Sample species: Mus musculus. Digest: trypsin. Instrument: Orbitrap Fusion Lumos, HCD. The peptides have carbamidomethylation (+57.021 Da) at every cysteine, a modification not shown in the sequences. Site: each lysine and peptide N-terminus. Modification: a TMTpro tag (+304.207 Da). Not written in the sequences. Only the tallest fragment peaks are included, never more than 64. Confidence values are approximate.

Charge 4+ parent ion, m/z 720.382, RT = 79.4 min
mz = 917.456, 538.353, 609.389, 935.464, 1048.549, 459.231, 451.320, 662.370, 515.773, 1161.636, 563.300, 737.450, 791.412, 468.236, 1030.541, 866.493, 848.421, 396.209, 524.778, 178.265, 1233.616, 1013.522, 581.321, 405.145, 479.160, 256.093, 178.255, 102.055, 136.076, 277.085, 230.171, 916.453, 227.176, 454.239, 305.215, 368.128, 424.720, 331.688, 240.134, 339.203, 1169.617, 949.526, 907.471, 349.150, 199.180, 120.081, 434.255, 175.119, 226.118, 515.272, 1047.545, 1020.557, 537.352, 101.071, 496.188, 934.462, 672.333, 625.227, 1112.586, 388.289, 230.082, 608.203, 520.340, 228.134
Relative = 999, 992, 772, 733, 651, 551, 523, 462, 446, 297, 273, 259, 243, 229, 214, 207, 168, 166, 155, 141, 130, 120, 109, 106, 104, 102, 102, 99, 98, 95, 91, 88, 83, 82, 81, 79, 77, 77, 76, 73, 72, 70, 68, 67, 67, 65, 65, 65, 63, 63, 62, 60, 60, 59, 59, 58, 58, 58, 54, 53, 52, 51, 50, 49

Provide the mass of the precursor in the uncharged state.
The expression (m/z − 1.00728) × 4 evaluates to 2877.499 Da.

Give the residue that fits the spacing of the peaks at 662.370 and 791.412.
The gap amounts to 129.042; the matching residue is glutamate (E) at residue mass 129.043.

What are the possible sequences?
EEVEGSLLLGSVQGYM[+15.9949]EQASK [very strong, 99%]

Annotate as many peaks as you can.
b6-H2O 917.456
y2 538.353
y3 609.389
b6 935.464
b7 1048.549
y1 451.320
b3 662.370
b8 1161.636
b2 563.300
y4 737.450
b4 791.412
b7-H2O 1030.541
y5 866.493
y8 1233.616
y6 1013.522
internal-M[+15.9949]EQ 405.145
imm(E) 102.055
imm(Y) 136.076
internal-M[+15.9949]E 277.085
internal-LL 227.176
whole tag 305.215
internal-GYM[+15.9949] 368.128
y8-CH4SO 1169.617
y6-CH4SO 949.526
y14-NH3²⁺ 907.471
internal-QGY 349.150
internal-LL-CO 199.180
b1 434.255
a7 1020.557
imm(Q) 101.071
internal-QGYM[+15.9949] 496.188
y9-H2O²⁺ 672.333
y7-CH4SO 1112.586
y2-H2O 520.340
internal-VQ 228.134